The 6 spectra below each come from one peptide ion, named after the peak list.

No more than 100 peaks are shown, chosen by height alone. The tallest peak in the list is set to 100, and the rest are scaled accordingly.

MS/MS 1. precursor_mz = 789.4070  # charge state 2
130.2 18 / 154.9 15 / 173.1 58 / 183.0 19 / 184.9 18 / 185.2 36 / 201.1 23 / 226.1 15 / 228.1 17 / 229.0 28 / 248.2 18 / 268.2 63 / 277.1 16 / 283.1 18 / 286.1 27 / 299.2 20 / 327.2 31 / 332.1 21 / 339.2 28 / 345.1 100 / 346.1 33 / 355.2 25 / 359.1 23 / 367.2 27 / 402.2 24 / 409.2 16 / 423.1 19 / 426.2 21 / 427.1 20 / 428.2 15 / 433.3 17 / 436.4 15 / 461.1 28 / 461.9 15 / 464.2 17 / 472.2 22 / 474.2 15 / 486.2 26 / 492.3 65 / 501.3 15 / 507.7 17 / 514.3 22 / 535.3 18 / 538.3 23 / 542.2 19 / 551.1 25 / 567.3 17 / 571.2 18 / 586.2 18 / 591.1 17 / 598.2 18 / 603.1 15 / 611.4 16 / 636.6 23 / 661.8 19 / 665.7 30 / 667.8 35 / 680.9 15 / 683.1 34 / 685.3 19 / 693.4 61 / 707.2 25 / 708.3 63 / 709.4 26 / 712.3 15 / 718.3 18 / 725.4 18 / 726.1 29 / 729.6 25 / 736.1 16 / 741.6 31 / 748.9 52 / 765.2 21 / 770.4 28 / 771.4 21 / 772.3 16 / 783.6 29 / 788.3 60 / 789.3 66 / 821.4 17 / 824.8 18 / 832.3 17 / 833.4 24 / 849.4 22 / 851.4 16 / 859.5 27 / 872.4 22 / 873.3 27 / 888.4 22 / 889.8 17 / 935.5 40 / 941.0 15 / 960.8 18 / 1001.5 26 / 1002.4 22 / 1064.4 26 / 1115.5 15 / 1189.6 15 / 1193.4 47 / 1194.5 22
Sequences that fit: {"IATVEENISEFPTK": "99%"}
Matched peaks: y2 +TK (248.2), y3 +P (345.1), y4 +F (492.3), y6 +SE (708.3), y7 +I (821.4), y8 +N (935.5), y9 +E (1064.4), y10 +E (1193.4), b2 +IA (185.2), b3 +T (286.1), b5 +VE (514.3), b3-H2O (268.2), b4-H2O (367.2), y6 isotope (709.4), y10 isotope (1194.5)

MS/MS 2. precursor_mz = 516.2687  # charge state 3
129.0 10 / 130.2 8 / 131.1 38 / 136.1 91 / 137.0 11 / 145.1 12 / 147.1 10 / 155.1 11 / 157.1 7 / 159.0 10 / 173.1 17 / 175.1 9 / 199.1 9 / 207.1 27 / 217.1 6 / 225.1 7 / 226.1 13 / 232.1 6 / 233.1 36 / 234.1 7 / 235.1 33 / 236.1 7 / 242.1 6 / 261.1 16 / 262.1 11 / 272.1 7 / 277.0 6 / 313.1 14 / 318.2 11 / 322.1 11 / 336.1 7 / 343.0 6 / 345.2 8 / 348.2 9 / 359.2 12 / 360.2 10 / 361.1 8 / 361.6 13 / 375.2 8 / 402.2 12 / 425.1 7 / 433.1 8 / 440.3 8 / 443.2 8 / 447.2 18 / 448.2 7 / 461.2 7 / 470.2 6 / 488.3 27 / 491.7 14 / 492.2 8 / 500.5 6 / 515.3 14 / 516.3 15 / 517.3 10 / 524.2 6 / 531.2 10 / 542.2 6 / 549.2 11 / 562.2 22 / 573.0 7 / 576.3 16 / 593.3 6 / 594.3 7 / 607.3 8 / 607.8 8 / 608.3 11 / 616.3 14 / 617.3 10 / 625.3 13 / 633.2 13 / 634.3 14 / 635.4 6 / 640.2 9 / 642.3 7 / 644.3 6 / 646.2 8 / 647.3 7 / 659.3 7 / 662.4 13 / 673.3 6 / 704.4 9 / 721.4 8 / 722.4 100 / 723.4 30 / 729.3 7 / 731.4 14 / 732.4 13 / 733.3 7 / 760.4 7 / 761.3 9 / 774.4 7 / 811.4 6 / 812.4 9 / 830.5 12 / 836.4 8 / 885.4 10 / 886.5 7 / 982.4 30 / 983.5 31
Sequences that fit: {"SAYATAPYPHLLDK": "99%"}
Matched peaks: y1 +K (147.1), y4 +LLD (488.3), y5 +H (625.3), y6 +P (722.4), y7 +Y (885.4), y8 +P (982.4), y8²⁺ (491.7), b2 +SA (159.0), b3 +Y (322.1), b7 (662.4), y1-H2O (129.0), y5-NH3 (608.3), y6-H2O (704.4), a2 (131.1), imm. Y (136.1), y6 isotope (723.4)

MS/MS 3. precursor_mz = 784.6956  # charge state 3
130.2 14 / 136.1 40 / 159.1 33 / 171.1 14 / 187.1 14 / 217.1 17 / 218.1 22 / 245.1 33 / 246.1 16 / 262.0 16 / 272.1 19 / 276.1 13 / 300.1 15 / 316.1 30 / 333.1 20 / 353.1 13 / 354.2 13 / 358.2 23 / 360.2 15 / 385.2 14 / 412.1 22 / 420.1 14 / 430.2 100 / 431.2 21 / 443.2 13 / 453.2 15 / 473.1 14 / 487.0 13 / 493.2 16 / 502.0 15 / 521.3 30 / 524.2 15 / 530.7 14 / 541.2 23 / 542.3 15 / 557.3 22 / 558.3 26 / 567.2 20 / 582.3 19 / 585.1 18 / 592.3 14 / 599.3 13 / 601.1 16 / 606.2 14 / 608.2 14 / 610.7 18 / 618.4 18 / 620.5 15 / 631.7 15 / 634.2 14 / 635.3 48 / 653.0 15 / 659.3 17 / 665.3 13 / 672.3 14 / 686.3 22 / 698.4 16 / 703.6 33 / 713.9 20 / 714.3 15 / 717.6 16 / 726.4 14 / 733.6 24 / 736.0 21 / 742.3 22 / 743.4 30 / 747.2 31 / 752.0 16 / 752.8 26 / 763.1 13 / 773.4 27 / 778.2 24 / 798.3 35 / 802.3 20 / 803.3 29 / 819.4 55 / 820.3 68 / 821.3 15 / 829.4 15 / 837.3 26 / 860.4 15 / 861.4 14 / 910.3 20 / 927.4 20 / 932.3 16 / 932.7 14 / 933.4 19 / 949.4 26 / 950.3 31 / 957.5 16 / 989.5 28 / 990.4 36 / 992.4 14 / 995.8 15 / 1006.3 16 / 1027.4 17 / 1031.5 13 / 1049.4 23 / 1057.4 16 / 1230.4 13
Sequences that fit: {"DEAPM(ox)LYIGEEVGIC(cam)TQPDAK": "99%"}
Matched peaks: y2 +AK (218.1), y3 +D (333.1), y4 +P (430.2), y5 +Q (558.3), y6 +T (659.3), y7 +C(cam) (819.4), y9 +GI (989.5), b2 +DE (245.1), b3 +A (316.1), b8 (949.4), y5-NH3 (541.2), y7-NH3 (802.3), a2 (217.1), a4 (385.2), imm. Y (136.1), y4 isotope (431.2)

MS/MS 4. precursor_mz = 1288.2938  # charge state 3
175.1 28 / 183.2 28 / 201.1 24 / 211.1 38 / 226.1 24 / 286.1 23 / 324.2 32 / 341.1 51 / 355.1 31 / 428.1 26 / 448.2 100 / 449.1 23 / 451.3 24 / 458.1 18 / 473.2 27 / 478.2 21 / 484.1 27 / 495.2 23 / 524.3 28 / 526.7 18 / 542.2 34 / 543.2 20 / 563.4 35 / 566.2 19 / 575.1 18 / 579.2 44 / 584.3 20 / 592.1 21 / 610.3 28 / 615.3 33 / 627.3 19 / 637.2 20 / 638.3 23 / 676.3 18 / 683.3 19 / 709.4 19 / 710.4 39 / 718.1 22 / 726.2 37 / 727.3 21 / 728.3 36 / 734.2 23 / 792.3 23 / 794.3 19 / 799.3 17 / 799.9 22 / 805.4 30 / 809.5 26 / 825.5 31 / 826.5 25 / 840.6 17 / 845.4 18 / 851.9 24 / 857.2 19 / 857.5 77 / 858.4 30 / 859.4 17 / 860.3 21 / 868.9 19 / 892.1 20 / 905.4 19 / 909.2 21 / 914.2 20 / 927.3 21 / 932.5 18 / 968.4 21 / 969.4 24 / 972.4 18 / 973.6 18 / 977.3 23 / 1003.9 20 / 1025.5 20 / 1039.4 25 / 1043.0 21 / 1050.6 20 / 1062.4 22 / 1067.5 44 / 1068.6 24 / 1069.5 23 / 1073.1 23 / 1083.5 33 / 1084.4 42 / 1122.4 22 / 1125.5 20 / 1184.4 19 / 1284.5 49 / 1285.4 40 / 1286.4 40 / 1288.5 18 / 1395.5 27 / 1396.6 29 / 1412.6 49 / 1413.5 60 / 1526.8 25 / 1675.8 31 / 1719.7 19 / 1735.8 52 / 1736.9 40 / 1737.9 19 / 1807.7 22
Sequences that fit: {"LEDKEIEPIPQDNSLATYAPLIQNSDYEIDWSR": "90%"}
Matched peaks: y1 +R (175.1), y3 +WS (448.2), y5 +ID (676.3), y6 +E (805.4), y7 +Y (968.4), y8 +D (1083.5), y8²⁺ (542.2), y10 +NS (1284.5), y11 +Q (1412.6), y14 +PLI (1735.8), b5 (615.3), b6 +I (728.3), b7 +E (857.5), b9 +PI (1067.5), y11-NH3 (1395.5), b6-H2O (710.4), y3 isotope (449.1), b7 isotope (858.4), b9 isotope (1068.6), y10 isotope (1285.4), y11-NH3 isotope (1396.6), y14 isotope (1736.9)

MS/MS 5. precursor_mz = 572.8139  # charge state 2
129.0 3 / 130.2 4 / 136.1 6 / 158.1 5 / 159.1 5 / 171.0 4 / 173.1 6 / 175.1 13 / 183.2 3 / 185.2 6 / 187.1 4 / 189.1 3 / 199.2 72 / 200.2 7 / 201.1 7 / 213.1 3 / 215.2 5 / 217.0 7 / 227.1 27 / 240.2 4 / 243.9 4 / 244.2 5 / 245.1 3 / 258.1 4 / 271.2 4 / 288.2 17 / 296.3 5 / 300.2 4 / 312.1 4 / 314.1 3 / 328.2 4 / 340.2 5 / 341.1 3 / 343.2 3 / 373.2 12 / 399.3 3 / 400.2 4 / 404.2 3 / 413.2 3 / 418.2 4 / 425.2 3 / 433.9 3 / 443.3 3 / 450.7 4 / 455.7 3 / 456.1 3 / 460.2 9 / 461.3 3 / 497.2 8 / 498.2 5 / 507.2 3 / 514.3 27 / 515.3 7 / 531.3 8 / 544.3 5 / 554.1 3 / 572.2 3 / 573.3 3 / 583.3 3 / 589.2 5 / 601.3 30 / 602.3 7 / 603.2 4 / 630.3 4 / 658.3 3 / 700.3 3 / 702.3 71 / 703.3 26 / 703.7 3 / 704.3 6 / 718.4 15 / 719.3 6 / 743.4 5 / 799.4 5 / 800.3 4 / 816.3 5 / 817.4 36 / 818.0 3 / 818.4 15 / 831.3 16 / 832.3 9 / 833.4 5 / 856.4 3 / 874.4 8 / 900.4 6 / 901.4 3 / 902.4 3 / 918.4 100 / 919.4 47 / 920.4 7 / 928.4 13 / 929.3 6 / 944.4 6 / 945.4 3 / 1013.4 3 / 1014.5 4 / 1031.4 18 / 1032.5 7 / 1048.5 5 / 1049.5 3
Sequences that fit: {"LLTDTSPELR": "99%"}
Matched peaks: y1 +R (175.1), y2 +L (288.2), y4 +PE (514.3), y5 +S (601.3), y6 +T (702.3), y7 +D (817.4), y8 +T (918.4), y8²⁺ (460.2), y9 +L (1031.4), b2 +LL (227.1), b3 +T (328.2), b4 +D (443.3), b5 +T (544.3), y1-NH3 (158.1), y2-NH3 (271.2), y3-H2O (399.3), y5-H2O (583.3), y7-H2O (799.4), y8-H2O (900.4), y9-NH3 (1014.5), b4-H2O (425.2), a2 (199.2), a3 (300.2), y4 isotope (515.3), y5 isotope (602.3), y6 isotope (703.3), y8 isotope (919.4), y9 isotope (1032.5)

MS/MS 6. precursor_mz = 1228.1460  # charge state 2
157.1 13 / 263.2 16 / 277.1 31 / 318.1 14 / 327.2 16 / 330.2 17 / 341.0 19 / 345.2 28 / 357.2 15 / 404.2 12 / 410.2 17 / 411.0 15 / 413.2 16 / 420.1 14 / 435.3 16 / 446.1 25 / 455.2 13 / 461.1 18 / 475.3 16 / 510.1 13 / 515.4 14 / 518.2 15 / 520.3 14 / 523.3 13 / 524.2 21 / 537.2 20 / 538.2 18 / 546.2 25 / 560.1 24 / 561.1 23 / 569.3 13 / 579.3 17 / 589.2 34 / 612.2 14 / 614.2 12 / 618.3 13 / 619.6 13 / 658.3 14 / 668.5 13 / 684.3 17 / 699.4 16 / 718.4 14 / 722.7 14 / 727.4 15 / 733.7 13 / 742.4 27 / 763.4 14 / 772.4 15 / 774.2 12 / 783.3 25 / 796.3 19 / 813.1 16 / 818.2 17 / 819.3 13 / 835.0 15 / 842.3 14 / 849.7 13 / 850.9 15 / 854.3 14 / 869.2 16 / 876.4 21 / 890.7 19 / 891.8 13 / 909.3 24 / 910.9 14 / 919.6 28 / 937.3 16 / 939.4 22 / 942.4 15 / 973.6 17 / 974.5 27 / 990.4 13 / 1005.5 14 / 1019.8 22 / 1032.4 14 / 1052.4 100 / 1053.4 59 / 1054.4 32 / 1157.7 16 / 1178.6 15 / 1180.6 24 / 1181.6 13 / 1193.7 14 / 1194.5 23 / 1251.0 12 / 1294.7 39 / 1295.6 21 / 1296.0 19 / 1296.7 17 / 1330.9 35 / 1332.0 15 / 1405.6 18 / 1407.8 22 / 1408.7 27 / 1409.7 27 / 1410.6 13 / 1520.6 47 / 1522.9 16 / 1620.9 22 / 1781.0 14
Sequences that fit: {"YLVNDAC(cam)VLLNKPNVYGSIFR": "99%"}
Matched peaks: y3 +IFR (435.3), y5 +GS (579.3), y6 +Y (742.4), y9 +PNV (1052.4), y10 +K (1180.6), y11 +N (1294.7), y12 +L (1407.8), y13 +L (1520.6), y15²⁺ +C(cam)V (890.7), b2 +YL (277.1), y1-H2O (157.1), b6-H2O (658.3), b7-H2O (818.2), y9 isotope (1053.4), y10 isotope (1181.6), y11 isotope (1295.6)

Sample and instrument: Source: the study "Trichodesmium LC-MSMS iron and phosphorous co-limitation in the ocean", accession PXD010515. Source organism: Trichodesmium erythraeum IMS101. Experimental condition: strain: IMS101. enzyme=trypsin. MS instrument: Orbitrap Fusion. The fragment scans are low resolution (about ±0.5 m/z).